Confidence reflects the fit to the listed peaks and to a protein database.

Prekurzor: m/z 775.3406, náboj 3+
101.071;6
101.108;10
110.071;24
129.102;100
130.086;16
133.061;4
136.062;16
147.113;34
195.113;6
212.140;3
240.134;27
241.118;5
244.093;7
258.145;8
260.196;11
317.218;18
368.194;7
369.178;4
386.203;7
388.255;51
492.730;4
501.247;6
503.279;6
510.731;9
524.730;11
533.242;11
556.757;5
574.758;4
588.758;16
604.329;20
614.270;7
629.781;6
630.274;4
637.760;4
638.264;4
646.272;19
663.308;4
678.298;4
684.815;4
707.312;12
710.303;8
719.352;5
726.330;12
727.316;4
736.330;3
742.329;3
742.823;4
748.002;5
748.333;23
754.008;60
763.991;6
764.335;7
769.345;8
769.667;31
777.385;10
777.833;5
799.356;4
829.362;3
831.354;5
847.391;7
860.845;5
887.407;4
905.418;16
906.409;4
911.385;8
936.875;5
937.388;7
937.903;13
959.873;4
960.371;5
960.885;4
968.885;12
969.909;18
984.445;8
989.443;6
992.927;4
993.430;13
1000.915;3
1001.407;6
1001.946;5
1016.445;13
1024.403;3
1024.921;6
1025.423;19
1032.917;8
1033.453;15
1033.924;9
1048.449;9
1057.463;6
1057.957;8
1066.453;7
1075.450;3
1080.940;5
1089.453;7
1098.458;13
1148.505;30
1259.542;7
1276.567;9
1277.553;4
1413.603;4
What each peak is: no assignments
Matches: not identified
Precursor neutral mass: 2323.000 Da

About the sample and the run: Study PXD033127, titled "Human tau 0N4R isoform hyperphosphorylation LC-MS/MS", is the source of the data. The sample analysed here came from Homo sapiens. Sample details: material: recombinant tau 0N4R protein; genotype: wild type tau; treatment: PKA then SAPK4 phosphorylation. For digestion, trypsin was used. Instrument: Q Exactive.